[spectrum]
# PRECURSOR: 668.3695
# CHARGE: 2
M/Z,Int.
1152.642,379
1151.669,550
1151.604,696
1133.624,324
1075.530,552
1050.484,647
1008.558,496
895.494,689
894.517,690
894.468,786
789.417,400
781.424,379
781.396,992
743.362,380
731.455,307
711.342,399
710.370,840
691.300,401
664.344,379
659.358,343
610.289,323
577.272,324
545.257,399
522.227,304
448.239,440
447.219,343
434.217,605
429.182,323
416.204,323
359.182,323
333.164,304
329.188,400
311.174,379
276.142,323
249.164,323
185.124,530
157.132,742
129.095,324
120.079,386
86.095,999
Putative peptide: ALGSILAYLTDAK
Certainty: 0.90
PTMs: none | Chemical formula: C61H102N14O19 | Monoisotopic mass: 1334.7446 Da | Matched intensity: 28% | Cleavages seen: 4 of 12 | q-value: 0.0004 | Protein: Paladin (PALD1, Q9ULE6) | Protein positions: 524-536 | Observed mass: 1334.724 Da
Peak assignments:
mz,ion
86.095,immonium L/I
781.396,y7
710.370,y6
157.132,a2
434.217,y4
329.188,b4
311.174,b4-H2O
1133.624,y11-H2O

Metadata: Sample from Homo sapiens. Sample details: strain: 201B7 induced pluripotent stem cell line (passage 32); material: cell lysate tryptic digest. Protein cleavage by trypsin. Measurements were performed with TripleTOF 5600 as the instrument.